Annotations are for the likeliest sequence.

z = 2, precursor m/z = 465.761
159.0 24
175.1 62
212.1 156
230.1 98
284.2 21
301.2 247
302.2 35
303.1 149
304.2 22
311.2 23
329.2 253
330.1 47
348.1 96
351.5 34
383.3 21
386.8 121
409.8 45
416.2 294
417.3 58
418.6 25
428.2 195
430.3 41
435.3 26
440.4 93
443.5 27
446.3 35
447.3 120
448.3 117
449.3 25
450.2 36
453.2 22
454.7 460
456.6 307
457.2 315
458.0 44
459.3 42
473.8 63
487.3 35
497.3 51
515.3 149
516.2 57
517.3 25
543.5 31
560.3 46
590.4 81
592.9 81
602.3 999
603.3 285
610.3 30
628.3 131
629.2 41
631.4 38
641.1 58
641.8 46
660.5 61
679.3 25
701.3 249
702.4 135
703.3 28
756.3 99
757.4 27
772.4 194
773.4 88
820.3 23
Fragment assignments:
175.1  y1
303.1  y2
416.2  y3
602.3  y4
701.3  y5
772.4  y6
386.8  y6^2
230.1  b3
329.2  b4
515.3  b5
628.3  b6
756.3  b7
212.1  b3-18
497.3  b5-18
610.3  b6-18
301.2  a4
456.6  parent-18^2
417.3  y3 iso1
516.2  b5 iso1
603.3  y4 iso1
629.2  b6 iso1
702.4  y5 iso1
757.4  b7 iso1
773.4  y6 iso1
Matches:
1. ASAVWLQR 99%
Modified residues: none; Formula: C42H67N13O11; Share of listed intensity explained: 62%; From protein: Beta-glucosidase (KP509_17G079800, A0A8T2SZD9); Residues: 541-548; Neutral mass: 929.507 Da; Residues whose order the peaks leave open: A1-S2

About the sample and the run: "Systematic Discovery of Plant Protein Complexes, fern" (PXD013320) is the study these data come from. The sample was obtained from Ceratopteris richardii. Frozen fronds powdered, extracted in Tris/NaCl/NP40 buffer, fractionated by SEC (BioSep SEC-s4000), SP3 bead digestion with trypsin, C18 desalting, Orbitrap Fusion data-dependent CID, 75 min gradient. Sample conditions: run type: fraction series; material: frond extract; extract: native extract, size exclusion chromatography. Protein cleavage by trypsin. Spectrometer: Orbitrap Fusion. Fragment m/z values are accurate only to about 0.5.